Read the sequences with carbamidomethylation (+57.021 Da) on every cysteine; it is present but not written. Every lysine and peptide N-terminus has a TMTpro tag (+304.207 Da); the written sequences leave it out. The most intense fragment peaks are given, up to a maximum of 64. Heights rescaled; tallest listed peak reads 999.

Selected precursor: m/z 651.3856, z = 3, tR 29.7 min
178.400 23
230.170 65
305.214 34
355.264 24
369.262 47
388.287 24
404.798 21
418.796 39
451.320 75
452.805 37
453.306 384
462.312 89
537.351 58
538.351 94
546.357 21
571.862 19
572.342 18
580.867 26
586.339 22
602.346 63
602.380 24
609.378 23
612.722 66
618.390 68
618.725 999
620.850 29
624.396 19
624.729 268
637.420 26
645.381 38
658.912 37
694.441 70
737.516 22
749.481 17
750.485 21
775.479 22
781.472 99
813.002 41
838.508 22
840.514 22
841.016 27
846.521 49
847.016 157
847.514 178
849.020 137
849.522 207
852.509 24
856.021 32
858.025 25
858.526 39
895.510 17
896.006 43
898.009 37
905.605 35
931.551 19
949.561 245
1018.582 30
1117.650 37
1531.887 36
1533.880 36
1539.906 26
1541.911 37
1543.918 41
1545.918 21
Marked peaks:
451.320: y1 +K
538.351: y2 +S
637.420: y3 +V
694.441: y4 +G
781.472: y5 +S
852.509: y6 +A
949.561: y7 +P
737.516: b1 +K
369.262: b1²⁺
418.796: b2²⁺ +V
586.339: b5²⁺ +S[Phospho]PA
931.551: y7-H2O
1018.582: y8-H3PO4
1117.650: y9-H3PO4
905.605: b3-H3PO4
453.306: b3-H3PO4²⁺
537.351: b5-H3PO4²⁺
580.867: b6-H3PO4²⁺
620.850: b6-H2O²⁺
609.378: b7-H3PO4²⁺
658.912: b8-H3PO4²⁺
618.725: precursor-H3PO4³⁺
645.381: precursor-H2O³⁺
305.214: tag ion
Top candidate: KVS[Phospho]PASGVSK
Certainty: 0.99
Chemical formula: C65[13C]21H150N15[15N]6O26P
Calculated monoisotopic mass: 1951.1325 Da
Matched intensity: 54%
Bonds covered: 9 of 9
Protein: Transcription termination factor 2 (TTF2, Q9UNY4)
Order not shown by the fragments: none

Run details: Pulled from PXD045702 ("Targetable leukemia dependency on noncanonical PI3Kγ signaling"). The sample comes from Homo sapiens. Sample conditions: extract: phosphopeptide enrichment (Fe-NTA). The peptides result from digestion with trypsin. Which instrument and fragmentation? Orbitrap Fusion Lumos and HCD.